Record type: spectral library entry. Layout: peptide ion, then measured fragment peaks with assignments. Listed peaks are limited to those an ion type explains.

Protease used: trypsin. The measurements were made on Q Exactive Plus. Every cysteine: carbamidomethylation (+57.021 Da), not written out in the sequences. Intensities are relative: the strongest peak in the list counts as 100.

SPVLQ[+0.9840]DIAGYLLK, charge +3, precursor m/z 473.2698
[
754.392: 14% [b7]
726.397: 8% [a7]
664.400: 100% [y6]
641.311: 97% [b6]
623.304: 6% [b6-18]
593.364: 99% [y5]
554.278: 8% [int PVLQ[+0.9840]D]
536.341: 22% [y4]
526.285: 21% [b5]
508.274: 6% [b5-18]
457.230: 5% [int VLQ[+0.9840]D]
439.253: 6% [int PVLQ[+0.9840]]
405.211: 17% [int IAGY]
397.243: 35% [b4]
379.233: 7% [b4-18]
373.282: 32% [y3]
369.248: 17% [a4]
358.161: 16% [int LQ[+0.9840]D]
334.176: 54% [int GYL]
310.211: 6% [int PVL]
292.129: 58% [int AGY]
284.159: 89% [b3]
266.150: 17% [b3-18]
260.196: 58% [y2]
227.174: 5% [int LL]
221.092: 32% [int GY]
199.180: 6% [int LL-28]
197.128: 10% [int PV]
193.096: 22% [int GY-28]
185.091: 36% [b2]
169.133: 6% [int PV-28]
157.097: 19% [a2]
147.112: 46% [y1]
136.075: 72% [immonium Y]
130.086: 23% [y1-17]
129.102: 30% [y1-18]
]
Reliability: 99%

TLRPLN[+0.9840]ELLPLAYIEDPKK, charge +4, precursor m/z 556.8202
[
1051.605: 28% [b9]
963.512: 52% [y8]
938.525: 38% [b8]
892.477: 40% [y7]
825.447: 100% [b7]
807.423: 11% [b7-18]
729.409: 18% [y6]
696.403: 30% [b6]
616.329: 16% [y5]
445.245: 12% [int PLAY]
372.261: 91% [y3]
282.181: 31% [int PLA]
235.107: 16% [int AY]
226.155: 55% [int PK]
211.143: 49% [int PL]
207.112: 17% [int AY-28]
187.144: 28% [a2]
183.149: 68% [int PL-28]
]
Reliability: 95%